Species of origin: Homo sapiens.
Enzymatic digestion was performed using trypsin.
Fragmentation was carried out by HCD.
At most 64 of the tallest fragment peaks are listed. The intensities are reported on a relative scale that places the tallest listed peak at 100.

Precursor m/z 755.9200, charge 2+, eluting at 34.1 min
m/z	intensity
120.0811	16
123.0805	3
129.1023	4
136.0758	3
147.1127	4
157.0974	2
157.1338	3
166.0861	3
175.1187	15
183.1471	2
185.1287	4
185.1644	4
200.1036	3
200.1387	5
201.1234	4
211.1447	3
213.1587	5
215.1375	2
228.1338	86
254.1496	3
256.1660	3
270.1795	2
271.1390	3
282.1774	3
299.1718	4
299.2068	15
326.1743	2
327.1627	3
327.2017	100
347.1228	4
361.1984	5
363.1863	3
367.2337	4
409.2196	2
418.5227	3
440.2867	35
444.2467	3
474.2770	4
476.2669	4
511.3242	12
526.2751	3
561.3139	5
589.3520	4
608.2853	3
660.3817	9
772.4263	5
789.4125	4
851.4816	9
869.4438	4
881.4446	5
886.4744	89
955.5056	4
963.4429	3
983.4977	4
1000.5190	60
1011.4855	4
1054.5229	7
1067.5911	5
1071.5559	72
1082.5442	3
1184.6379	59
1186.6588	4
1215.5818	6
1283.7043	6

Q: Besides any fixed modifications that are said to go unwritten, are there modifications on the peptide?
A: Yes, the following: carbamylation on the N-terminus.

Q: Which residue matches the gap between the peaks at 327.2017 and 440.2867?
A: They sit 113.0850 apart, and that matches leucine or isoleucine (L/I) (residue mass 113.0841).

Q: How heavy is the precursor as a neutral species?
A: (m/z − 1.00728) × 2 = 1509.825 Da.

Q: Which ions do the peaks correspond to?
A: 157.1338 internal LA-CO; 175.1187 y1; 185.1287 internal LA; 185.1644 internal LV-CO; 200.1387 a2; 201.1234 internal SL; 213.1587 internal LV; 228.1338 b2; 299.1718 internal LAN; 299.2068 a3; 327.2017 b3; 361.1984 y2; 440.2867 b4; 474.2770 y3; 511.3242 b5; 561.3139 y4; 660.3817 y5; 869.4438 y7-NH3; 886.4744 y7; 983.4977 y8-NH3; 1000.5190 y8; 1054.5229 y9-NH3; 1071.5559 y9; 1184.6379 y10; 1283.7043 y11

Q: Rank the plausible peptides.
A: {"[Carbamyl]-ALVLANPEVSLWR": "99%"}

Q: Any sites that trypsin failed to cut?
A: None were missed.

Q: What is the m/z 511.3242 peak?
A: At m/z 511.3242 the ion is b5, which denotes the first 5 residues (ALVLA), charge 1+.

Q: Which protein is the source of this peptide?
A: Midasin (MDN1, Q9NU22), residues 234 to 246.

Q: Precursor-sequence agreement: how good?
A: That is an error of -3.3 ppm, since the calculated m/z is 755.9225.